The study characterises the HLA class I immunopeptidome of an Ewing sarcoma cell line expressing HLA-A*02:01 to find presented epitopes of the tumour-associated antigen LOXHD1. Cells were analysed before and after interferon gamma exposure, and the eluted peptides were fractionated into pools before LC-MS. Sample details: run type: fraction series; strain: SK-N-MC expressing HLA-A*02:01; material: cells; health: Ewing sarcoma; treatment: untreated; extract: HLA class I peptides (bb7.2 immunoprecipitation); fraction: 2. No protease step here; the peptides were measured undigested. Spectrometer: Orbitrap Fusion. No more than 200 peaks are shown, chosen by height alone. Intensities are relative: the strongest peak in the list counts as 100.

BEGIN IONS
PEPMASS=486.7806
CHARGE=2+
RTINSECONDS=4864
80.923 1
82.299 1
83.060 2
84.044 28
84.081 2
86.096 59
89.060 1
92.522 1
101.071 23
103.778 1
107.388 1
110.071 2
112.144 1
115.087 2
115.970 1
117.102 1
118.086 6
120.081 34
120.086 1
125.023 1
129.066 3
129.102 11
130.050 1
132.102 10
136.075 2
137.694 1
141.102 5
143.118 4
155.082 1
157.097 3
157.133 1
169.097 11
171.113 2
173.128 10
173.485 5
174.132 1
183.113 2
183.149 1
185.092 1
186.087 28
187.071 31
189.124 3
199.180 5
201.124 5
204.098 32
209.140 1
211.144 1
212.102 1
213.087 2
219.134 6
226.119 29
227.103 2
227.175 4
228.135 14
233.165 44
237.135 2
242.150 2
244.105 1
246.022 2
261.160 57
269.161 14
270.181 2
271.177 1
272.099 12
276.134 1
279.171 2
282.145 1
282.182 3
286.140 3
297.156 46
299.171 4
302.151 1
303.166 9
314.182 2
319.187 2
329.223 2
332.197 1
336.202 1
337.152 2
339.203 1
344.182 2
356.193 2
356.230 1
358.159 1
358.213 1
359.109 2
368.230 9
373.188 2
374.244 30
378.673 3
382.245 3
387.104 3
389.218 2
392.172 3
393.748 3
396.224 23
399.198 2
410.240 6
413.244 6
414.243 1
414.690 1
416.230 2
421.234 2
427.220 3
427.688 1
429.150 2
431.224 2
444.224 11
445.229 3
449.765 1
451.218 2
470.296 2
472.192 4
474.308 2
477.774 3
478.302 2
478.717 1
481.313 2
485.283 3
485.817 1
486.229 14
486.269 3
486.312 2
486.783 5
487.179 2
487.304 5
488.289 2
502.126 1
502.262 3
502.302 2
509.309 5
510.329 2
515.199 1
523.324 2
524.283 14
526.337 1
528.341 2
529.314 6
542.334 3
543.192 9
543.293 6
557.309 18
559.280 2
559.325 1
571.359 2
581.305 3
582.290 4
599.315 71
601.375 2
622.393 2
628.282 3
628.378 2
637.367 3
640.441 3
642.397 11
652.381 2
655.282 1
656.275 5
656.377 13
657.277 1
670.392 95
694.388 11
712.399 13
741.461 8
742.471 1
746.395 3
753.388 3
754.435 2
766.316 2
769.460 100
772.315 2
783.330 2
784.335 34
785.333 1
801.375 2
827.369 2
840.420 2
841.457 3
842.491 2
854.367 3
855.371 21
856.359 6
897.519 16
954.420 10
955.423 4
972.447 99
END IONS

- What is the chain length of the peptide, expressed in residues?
  10 residues in total.

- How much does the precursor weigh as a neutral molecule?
  The expression (m/z − 1.00728) × 2 evaluates to 971.547 Da.

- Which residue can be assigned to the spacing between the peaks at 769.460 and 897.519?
  A residue mass of 128.059, that of glutamine (Q), matches the observed gap of 128.059.

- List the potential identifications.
  FLLPAGAVQG (prob. 99%)

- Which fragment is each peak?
  204.098  y2
303.166  y3
431.224  y5
502.262  y6
599.315  y7
712.399  y8
261.160  b2
374.244  b3
542.334  b5
670.392  b7
769.460  b8
897.519  b9
186.087  y2-18
187.071  y2-17
286.140  y3-17
356.193  y4-18
582.290  y7-17
356.230  b3-18
652.381  b7-18
233.165  a2
642.397  a7
741.461  a8
477.774  prec-18^2
486.783  prec^2
129.066  AG internal
141.102  PA-28 internal
143.118  AV-28 internal
169.097  PA internal
171.113  AV internal
183.149  LP-28 internal
199.180  LL-28 internal
211.144  LP internal
226.119  PAG internal
227.175  LL internal
228.135  VQ internal
282.182  LPA internal
297.156  PAGA internal
299.171  AVQ internal
339.203  LPAG internal
396.224  PAGAV internal
524.283  PAGAVQ internal
84.044  immonium Q-17
86.096  immonium L/I
101.071  immonium Q
120.081  immonium F

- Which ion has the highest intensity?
  At m/z 769.460: b8, corresponding to the first 8 residues (FLLPAGAV), charge 1+.

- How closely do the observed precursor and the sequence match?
  The calculated m/z comes out at 486.7793, for an error of +2.7 ppm.

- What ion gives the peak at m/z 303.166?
  m/z: 303.166 | Ion: y3 | Description: the last 3 residues (VQG), charge 1+